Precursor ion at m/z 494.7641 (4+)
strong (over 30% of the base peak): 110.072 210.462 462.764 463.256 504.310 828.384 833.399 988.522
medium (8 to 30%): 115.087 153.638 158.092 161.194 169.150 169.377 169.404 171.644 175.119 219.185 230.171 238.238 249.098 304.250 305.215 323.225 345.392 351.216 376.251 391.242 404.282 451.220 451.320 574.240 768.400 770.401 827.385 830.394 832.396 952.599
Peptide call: unassigned
Precursor neutral mass: 1975.027 Da

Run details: Material from Python bivittatus was analysed. Sample conditions: material: heart ventricle tissue; mixed: pooled feeding timepoints (TMT multiplex). The proteins underwent trypsin digestion. Acquired on Q Exactive HF-X. Multiply charged fragments may be listed at their singly charged m/z, since the data were charge-deconvoluted.